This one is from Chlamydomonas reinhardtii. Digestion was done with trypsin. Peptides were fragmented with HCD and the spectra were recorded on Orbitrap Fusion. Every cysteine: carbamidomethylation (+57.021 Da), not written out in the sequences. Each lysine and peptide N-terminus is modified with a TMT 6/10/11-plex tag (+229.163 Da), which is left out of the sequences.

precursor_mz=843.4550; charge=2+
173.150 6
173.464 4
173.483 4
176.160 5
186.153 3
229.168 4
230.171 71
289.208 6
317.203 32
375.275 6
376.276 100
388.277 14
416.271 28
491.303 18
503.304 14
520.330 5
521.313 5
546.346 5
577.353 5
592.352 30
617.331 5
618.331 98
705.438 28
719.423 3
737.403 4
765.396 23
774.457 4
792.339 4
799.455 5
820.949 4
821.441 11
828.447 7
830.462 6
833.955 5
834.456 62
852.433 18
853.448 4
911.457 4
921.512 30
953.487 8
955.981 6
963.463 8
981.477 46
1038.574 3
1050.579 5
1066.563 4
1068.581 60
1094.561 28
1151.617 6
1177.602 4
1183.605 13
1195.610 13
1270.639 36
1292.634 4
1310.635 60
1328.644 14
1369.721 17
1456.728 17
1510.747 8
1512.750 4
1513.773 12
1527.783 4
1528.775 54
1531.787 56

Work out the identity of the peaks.
376.276 = y1 +K, 491.303 = y2 +D, 592.352 = y3 +T, 705.438 = y4 +L, 921.512 = y6 +SE, 1068.581 = y7 +F, 1183.605 = y8 +D, 1270.639 = y9 +S, 317.203 = b1 +S, 416.271 = b2 +V, 503.304 = b3 +S, 618.331 = b4 +D, 765.396 = b5 +F, 852.433 = b6 +S, 981.477 = b7 +E, 1094.561 = b8 +L, 1195.610 = b9 +T, 1310.635 = b10 +D, 1050.579 = y7-H2O, 963.463 = b7-H2O, 1177.602 = b9-H2O, 1292.634 = b10-H2O, 289.208 = a1, 388.277 = a2, 737.403 = a5, 1066.563 = a8, 834.456 = prec-H2O++, 230.171 = intact tag

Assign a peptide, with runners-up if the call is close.
- SVSDFSELTDK	0.99

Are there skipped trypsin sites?
None were missed.